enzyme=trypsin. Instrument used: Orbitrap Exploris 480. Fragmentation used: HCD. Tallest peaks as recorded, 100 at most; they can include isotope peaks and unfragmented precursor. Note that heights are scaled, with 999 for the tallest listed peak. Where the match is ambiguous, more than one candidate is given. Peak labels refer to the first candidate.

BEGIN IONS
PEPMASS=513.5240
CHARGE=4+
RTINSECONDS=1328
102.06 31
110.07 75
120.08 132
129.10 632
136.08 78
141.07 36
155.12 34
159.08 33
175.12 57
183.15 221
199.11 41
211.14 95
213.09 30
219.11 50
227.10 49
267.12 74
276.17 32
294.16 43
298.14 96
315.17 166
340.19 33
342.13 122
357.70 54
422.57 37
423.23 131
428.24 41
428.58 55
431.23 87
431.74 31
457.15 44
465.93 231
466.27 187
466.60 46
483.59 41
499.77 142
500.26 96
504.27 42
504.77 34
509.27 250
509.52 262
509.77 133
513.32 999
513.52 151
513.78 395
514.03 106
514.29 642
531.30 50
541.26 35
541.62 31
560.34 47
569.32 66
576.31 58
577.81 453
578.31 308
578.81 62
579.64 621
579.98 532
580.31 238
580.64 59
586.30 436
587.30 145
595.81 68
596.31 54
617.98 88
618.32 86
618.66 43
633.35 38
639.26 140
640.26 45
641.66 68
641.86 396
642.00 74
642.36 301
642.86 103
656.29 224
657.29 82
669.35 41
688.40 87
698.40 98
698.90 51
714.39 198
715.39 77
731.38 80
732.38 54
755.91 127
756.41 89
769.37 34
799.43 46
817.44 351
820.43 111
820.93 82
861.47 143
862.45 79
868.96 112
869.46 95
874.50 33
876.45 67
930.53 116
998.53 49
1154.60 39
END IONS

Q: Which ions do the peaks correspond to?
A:
- 175.12: y1 +R
- 423.23: y3 +TF
- 586.30: y4 +Y
- 714.39: y5 +K
- 357.70: y5^2
- 861.47: y6 +F
- 431.23: y6^2
- 998.53: y7 +H
- 499.77: y7^2
- 1154.60: y9 +GV
- 577.81: y9^2
- 641.86: y10^2 +K
- 428.24: y10^3
- 698.40: y11^2 +I
- 465.93: y11^3
- 755.91: y12^2 +D
- 504.27: y12^3
- 820.43: y13^2 +E
- 868.96: y14^2 +P
- 579.64: y14^3
- 617.98: y15^3 +D
- 641.66: y16^3 +A
- 315.17: b3 +KAD
- 541.26: b5 +PE
- 656.29: b6 +D
- 769.37: b7 +I
- 595.81: b11^2
- 669.35: b12^2 +F
- 633.35: y10-NH3^2
- 298.14: b3-NH3
- 639.26: b6-NH3
- 509.27: prec-NH3^4
- 513.52: prec^4
- 199.11: PE-CO internal
- 213.09: DP internal
- 227.10: PE internal
- 276.17: FK internal
- 294.16: GVH internal
- 342.13: DPE internal
- 457.15: DPED internal
- 102.06: imm(E)
- 110.07: imm(H)
- 120.08: imm(F)
- 136.08: imm(Y)
- 428.58: y10^3 isotope
- 431.74: y6^2 isotope
- 466.27: y11^3 isotope
- 466.60: y11^3 2nd isotope
- 500.26: y7^2 isotope
- 509.52: prec-NH3^4 isotope
- 509.77: prec-NH3^4 2nd isotope
- 578.31: y9^2 isotope
- 578.81: y9^2 2nd isotope
- 579.98: y14^3 isotope
- 580.31: y14^3 2nd isotope
- 587.30: y4 isotope
- 596.31: b11^2 isotope
- 618.32: y15^3 isotope
- 618.66: y15^3 2nd isotope
- 640.26: b6-NH3 isotope
- 642.00: y16^3 isotope
- 642.36: y10^2 isotope
- 642.86: y10^2 2nd isotope
- 657.29: b6 isotope
- 698.90: y11^2 isotope
- 715.39: y5 isotope
- 756.41: y12^2 isotope
- 820.93: y13^2 isotope
- 869.46: y14^2 isotope

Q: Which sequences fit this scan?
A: KADPEDIKGVHFKYTFR (0.99)

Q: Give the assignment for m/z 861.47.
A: The peak at m/z 861.47 is assigned to y6, which represents the last 6 residues (FKYTFR), charge 1+.

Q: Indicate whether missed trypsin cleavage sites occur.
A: Uncut after K1, K8 and K13; total 3.

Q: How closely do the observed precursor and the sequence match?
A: The error is +1.6 ppm relative to the theoretical m/z of 513.5232.

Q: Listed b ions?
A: b3, b5, b6, b7, b11 and b12.